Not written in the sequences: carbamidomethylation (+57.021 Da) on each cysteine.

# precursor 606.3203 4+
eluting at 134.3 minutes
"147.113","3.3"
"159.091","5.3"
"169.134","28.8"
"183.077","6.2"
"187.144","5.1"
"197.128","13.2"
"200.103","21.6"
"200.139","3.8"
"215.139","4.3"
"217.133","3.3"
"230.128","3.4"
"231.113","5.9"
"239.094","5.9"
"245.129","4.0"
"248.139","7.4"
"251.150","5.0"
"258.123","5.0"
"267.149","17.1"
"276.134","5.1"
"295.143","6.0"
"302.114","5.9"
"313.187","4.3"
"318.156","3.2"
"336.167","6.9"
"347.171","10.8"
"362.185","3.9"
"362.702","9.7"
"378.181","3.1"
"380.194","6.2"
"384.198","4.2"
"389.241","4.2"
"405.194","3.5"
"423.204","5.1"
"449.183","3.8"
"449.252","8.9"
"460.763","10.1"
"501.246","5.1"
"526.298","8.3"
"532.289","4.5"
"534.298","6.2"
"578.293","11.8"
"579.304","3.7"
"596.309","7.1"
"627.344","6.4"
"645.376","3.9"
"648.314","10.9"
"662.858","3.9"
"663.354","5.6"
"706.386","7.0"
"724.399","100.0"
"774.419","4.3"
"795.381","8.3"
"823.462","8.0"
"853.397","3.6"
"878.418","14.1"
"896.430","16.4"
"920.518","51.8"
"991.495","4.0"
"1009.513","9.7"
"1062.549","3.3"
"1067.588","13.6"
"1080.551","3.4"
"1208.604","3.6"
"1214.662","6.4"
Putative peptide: AKWDFFTLAQFFPVPTHLEK (confident)
Molecular formula: C120H168N26O28
Precursor error: -0.0 ppm
Bond coverage: 16 of 19
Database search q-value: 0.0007
Taxon: Bdellovibrio bacteriovorus
Neutral mass: 2421.252 Da
Order not fixed by the main ion series: A1-K2, W3-D4, L18-E19
Marked peaks:
"147.113","3.3" (y1)
"159.091","5.3" (immonium W)
"169.134","28.8" (int. PV-28)
"183.077","6.2" (?)
"187.144","5.1" (int. TL-28)
"197.128","13.2" (int. PV)
"200.103","21.6" (int. AQ)
"200.139","3.8" (b2)
"215.139","4.3" (int. TL)
"217.133","3.3" (int. FP-28)
"230.128","3.4" (?)
"231.113","5.9" (?)
"239.094","5.9" (?)
"245.129","4.0" (int. FP)
"248.139","7.4" (int. QF-28)
"251.150","5.0" (int. HL)
"258.123","5.0" (?)
"267.149","17.1" (int. FF-28)
"276.134","5.1" (int. QF)
"295.143","6.0" (int. FF)
"302.114","5.9" (int. WD)
"313.187","4.3" (int. LAQ)
"318.156","3.2" (int. PTH-18)
"336.167","6.9" (int. PTH)
"347.171","10.8" (int. AQF)
"362.185","3.9" (int. HLE-18)
"362.702","9.7" (y6^2+)
"378.181","3.1" (?)
"380.194","6.2" (int. HLE)
"384.198","4.2" (?)
"389.241","4.2" (y3)
"405.194","3.5" (?)
"423.204","5.1" (int. QFF)
"449.183","3.8" (int. WDF)
"449.252","8.9" (int. PTHL)
"460.763","10.1" (y8^2+)
"501.246","5.1" (b4)
"526.298","8.3" (y4)
"532.289","4.5" (int. PVPTH)
"534.298","6.2" (y9^2+)
"578.293","11.8" (int. PTHLE)
"579.304","3.7" (?)
"596.309","7.1" (?)
"627.344","6.4" (y5)
"645.376","3.9" (int. PVPTHL)
"648.314","10.9" (b5)
"662.858","3.9" (y11-18^2+)
"663.354","5.6" (y11-18^2+ isotope)
"706.386","7.0" (y6-18)
"724.399","100.0" (y6)
"774.419","4.3" (?)
"795.381","8.3" (b6)
"823.462","8.0" (y7)
"853.397","3.6" (?)
"878.418","14.1" (b7-18)
"896.430","16.4" (b7)
"920.518","51.8" (y8)
"991.495","4.0" (b8-18)
"1009.513","9.7" (b8)
"1062.549","3.3" (b9-18)
"1067.588","13.6" (y9)
"1080.551","3.4" (b9)
"1208.604","3.6" (b10)
"1214.662","6.4" (y10)

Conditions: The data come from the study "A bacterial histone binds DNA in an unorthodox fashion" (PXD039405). The sample: organism: Bdellovibrio bacteriovorus; material: cells; extract: whole cell extract; method: Q Exactive, HCD, 120 min gradient. Cleavage enzyme: trypsin. Peptide fragmentation: HCD.